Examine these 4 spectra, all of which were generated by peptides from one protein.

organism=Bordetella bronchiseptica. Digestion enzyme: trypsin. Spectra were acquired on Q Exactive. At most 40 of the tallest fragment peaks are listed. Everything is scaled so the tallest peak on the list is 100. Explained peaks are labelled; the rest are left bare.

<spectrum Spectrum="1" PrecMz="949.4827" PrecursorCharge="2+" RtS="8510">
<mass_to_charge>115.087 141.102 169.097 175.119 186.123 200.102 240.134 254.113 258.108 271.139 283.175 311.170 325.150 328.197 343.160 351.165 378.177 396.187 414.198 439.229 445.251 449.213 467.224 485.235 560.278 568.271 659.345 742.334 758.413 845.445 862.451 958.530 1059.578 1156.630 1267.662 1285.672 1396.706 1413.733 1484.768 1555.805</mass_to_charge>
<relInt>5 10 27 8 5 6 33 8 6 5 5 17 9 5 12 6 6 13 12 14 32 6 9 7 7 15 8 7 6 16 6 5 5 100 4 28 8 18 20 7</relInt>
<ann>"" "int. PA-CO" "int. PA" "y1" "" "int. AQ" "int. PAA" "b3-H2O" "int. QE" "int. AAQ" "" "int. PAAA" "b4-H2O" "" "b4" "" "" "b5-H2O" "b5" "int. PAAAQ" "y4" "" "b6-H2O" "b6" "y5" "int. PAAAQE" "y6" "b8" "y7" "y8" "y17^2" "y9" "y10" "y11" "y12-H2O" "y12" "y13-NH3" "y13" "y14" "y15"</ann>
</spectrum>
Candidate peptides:
1) SSPAAAQEPTLSVVDNGVR, 99%

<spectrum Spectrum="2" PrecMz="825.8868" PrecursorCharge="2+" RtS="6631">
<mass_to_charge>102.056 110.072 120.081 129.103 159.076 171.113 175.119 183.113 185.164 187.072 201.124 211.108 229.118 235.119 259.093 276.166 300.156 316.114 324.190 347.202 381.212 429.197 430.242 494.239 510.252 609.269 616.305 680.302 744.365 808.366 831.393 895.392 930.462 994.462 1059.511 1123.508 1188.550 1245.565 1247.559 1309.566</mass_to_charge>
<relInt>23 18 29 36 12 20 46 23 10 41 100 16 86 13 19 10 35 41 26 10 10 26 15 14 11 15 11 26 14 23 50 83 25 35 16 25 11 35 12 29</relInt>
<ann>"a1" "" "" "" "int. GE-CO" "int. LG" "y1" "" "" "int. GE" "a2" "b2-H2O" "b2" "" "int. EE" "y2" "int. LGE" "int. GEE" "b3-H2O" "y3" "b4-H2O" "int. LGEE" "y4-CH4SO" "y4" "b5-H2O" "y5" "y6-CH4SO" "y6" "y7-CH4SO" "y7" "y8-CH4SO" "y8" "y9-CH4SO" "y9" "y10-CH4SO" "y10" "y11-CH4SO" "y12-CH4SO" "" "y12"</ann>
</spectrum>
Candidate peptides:
1) EVLGEEVSQADM(+15.99)ATR, 99%

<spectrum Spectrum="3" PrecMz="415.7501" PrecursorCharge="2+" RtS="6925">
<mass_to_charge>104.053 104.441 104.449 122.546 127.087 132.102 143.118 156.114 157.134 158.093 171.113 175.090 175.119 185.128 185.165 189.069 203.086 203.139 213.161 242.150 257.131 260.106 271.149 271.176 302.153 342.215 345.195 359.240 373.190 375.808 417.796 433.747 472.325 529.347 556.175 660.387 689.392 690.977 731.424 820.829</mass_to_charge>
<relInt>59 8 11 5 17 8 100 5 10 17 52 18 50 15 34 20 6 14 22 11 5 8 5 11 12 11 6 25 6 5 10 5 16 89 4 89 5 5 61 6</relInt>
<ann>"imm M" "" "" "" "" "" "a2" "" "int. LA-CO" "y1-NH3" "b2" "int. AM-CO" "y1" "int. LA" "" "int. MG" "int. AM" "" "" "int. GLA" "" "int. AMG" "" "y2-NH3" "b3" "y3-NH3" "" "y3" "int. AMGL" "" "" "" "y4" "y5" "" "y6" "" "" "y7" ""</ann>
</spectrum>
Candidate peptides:
1) VAMGLALR, 99%

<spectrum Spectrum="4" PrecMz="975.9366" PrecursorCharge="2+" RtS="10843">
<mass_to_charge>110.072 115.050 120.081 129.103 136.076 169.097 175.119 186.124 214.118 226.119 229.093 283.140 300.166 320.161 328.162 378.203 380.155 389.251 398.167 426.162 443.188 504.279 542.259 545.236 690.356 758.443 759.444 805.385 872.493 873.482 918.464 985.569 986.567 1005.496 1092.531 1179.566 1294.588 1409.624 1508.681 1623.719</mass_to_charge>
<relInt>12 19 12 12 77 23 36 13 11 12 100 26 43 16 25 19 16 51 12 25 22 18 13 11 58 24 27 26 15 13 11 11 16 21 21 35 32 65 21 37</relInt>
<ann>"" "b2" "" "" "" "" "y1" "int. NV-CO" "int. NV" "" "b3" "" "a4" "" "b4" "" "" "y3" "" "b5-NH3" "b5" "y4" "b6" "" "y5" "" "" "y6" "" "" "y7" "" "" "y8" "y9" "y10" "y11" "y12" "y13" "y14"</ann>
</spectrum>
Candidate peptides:
1) GGNVDVDDSSSLDWDTLR, 99%

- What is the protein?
  Ribonucleoside-diphosphate reductase (L490_4198, A0ABR4RHX3).

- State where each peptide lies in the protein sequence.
  SSPAAAQEPTLSVVDNGVR (143-161), EVLGEEVSQADMATR (239-253), VAMGLALR (326-333), GGNVDVDDSSSLDWDTLR (741-758).

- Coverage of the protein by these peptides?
  Out of 975 residues, 60; that is 6%.